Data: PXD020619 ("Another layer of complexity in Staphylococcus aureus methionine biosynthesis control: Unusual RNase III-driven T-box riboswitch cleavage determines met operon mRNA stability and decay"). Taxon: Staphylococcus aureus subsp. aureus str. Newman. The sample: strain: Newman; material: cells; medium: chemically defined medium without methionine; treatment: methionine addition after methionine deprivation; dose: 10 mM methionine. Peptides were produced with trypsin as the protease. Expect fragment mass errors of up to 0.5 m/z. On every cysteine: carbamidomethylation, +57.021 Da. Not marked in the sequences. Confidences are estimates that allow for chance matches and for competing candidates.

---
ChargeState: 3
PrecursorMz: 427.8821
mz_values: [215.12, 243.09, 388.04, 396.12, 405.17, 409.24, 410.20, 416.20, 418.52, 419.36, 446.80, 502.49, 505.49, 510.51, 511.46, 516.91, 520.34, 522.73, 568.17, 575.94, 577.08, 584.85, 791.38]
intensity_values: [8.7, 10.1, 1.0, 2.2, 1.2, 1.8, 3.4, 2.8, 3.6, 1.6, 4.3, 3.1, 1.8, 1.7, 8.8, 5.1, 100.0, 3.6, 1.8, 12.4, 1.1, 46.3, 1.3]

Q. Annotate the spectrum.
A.
m/z 791.38: y7
m/z 446.80: y8++
m/z 520.34: y9++
m/z 584.85: y10++
m/z 243.09: b2
m/z 575.94: y10-H2O++
m/z 215.12: a2

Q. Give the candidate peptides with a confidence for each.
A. IEFTGNKETDK [confident]

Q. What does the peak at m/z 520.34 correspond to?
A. That peak, m/z 520.34, is y9++: the last 9 residues (FTGNKETDK), charge 2+.